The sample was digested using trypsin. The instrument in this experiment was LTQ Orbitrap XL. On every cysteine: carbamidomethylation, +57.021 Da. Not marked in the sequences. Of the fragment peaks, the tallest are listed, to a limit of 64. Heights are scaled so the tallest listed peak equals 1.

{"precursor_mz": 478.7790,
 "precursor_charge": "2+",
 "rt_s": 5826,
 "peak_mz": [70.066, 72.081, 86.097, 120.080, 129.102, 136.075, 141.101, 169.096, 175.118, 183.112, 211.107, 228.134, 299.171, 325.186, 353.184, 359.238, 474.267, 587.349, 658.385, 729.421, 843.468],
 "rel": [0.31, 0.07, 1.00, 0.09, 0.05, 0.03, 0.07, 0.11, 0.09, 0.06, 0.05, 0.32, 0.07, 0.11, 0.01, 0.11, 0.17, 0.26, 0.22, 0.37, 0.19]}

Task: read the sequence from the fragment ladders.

The neutral mass of the precursor (m/z 478.7790, 2+) is 955.543 Da.

y ladder as read from the C-terminus, with water plus a proton (19.018) as the base:
y1 175.118: +156.100 = R
y3 359.238: +184.120 = a gap, perhaps A + L/I
y4 474.267: +115.029 = D
y5 587.349: +113.082 = L/I
y6 658.385: +71.036 = A
y7 729.421: +71.036 = A
y8 843.468: +114.047 = N
From the final y ion to the full peptide (MH+): 113.08 = L/I

b ions: N-terminus first, starting mass one proton (1.007):
b2 228.134: +227.127 = a gap, perhaps A + R, or L/I + N, or Q + V
b3 299.171: +71.037 = A

These steps get as far as LNAALD{184.120}R, leaving the gaps open. L stands for leucine or isoleucine, which have the same mass.

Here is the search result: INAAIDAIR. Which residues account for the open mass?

AI accounts for the 184.120 gap (calc. 184.121).
Its calculated mass is 955.545 Da, and the precursor gives 955.543.

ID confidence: 95%
Next best: LNAAIDAIR (prob. 5%)
Peak annotations under the best match: 86.097 imm(L/I), 175.118 y1, 211.107 b2-17, 228.134 b2, 299.171 b3, 353.184 b4-17, 359.238 y3, 474.267 y4, 587.349 y5, 658.385 y6, 729.421 y7, 843.468 y8